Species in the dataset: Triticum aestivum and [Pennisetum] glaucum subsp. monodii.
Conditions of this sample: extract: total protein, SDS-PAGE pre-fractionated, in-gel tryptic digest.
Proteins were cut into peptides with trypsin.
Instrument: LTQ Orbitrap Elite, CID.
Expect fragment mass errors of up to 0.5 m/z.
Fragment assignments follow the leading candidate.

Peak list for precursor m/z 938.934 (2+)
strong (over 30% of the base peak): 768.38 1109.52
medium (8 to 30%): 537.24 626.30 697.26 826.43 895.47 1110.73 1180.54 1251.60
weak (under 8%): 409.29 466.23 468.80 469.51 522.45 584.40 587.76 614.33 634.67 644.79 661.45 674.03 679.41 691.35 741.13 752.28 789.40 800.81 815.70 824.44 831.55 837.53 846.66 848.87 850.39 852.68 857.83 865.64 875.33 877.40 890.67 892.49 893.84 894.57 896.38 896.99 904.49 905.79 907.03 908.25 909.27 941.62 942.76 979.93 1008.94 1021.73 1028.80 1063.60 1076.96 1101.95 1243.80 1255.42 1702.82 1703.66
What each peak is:
614.33 → y(6)
826.43 → y(8) +PD
1109.52 → y(11) +PAD
1180.54 → y(12) +A
1251.60 → y(13) +A
789.40 → y(17)^2
626.30 → b(7)
697.26 → b(8) +A
768.38 → b(9) +A
1702.82 → b(19)
466.23 → b(5)-18
537.24 → b(6)-18
679.41 → b(8)-18
Proposed sequence: (ac)-AADPSAAAAPADPDGPDAVR
Match probability: 0.99
Formula: C78H121N23O31; Calculated mass: 1875.8599 Da; Explained intensity: 56%; Bond coverage: 7 of 19; Order taken from the database: A1-D3, P4-A7, P10-D12, P13-D14, G15-V19